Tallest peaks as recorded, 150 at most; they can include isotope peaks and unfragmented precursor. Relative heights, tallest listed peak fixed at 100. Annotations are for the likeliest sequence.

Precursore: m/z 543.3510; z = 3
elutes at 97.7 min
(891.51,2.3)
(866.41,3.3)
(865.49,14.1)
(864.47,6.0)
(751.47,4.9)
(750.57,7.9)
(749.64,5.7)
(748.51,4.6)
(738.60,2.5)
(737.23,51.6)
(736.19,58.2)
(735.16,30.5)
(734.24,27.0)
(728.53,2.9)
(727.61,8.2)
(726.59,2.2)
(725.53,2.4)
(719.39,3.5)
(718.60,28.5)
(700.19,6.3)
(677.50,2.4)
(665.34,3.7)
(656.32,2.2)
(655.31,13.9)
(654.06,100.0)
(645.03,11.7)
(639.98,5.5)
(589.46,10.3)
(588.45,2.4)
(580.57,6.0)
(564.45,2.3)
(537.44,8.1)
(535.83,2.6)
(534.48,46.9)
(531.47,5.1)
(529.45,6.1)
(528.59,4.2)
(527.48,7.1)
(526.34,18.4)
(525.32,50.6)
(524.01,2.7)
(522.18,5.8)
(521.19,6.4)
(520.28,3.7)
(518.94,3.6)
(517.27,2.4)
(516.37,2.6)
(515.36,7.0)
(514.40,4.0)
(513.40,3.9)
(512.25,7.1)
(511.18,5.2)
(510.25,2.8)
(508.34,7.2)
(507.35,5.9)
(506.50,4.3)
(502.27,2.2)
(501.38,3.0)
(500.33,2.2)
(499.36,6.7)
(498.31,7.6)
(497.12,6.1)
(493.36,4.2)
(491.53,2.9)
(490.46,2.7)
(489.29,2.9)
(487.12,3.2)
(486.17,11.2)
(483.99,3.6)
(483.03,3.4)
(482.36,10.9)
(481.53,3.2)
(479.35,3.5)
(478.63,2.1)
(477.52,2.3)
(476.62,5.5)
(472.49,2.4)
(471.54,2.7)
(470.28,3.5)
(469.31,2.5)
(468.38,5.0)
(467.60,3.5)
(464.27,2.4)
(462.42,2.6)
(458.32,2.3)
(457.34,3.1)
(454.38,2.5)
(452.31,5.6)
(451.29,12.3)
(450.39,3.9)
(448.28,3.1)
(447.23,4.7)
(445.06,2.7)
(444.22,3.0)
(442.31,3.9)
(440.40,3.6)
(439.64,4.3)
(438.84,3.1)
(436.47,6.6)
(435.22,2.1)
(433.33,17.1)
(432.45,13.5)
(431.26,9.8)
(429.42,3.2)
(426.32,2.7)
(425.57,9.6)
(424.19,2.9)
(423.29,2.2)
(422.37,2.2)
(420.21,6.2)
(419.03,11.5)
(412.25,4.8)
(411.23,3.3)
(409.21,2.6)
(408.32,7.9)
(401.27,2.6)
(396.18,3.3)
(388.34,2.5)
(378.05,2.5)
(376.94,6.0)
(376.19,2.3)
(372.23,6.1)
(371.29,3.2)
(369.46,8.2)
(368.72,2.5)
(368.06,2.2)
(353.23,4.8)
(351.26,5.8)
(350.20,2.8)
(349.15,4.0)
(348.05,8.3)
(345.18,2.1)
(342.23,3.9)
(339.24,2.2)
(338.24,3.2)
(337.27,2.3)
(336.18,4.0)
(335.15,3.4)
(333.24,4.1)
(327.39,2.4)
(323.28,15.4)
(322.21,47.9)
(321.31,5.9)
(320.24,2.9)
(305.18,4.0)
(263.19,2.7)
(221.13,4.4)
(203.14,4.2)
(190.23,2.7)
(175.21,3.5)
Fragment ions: y2 +FR (322.21); y3 +E (451.29); y5 +LT (665.34); y7 +LL (891.51); b1(2+) +[+304.2071]-K[+304.2071] (369.46); b3(2+) +LL (482.36); b5(2+) +LT (589.46); b6(2+) +E (654.06); b7(2+) +F (727.61); y3-18 (433.33); b6-18(2+) (645.03); b7-18(2+) (718.60); prec-18(3+) (537.44)
Plausible peptides:
* [+304.2071]-K[+304.2071]LLLTEFR, probability 0.90
Elemental formula: C64[13C]14H132N14[15N]4O18
Calculated monoisotopic mass: 1627.0318 Da
Share of listed intensity explained: 24%
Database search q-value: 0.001
Protein's organism: Homo sapiens
Measured neutral mass: 1627.031 Da

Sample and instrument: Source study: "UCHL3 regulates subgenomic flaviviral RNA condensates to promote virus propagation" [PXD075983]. Organism: Homo sapiens. Protease used: trypsin. Instrument: Q Exactive HF (fragmentation by CID). Fragment tolerance: 0.5 m/z.